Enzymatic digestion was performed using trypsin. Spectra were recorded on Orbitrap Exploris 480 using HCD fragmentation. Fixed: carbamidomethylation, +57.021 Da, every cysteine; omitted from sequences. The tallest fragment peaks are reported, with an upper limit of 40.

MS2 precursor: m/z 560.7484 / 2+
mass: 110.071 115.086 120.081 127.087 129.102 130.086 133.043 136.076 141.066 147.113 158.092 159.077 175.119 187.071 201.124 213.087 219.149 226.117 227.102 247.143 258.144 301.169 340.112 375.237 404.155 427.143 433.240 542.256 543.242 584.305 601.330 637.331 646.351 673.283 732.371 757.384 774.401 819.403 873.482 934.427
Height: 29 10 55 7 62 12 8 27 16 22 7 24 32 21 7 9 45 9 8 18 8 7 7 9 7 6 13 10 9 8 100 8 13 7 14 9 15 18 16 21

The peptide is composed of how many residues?
The peptide is 10 residues long.

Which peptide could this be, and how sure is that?
* GEDSMPESLR [0.99]

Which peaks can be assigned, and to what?
175.119: y1, 375.237: y3, 601.330: y5, 301.169: y5++, 732.371: y6, 819.403: y7, 934.427: y8, 187.071: b2, 158.092: y1-NH3, 584.305: y5-NH3, 159.077: a2

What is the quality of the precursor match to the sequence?
The deviation from the calculated m/z of 560.7506 is -3.9 ppm.

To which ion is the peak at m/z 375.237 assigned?
m/z 375.237 = y3; the last 3 residues (SLR), charge 1+.

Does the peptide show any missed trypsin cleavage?
Zero missed sites.

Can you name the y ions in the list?
y1, y3, y5, y6, y7 and y8.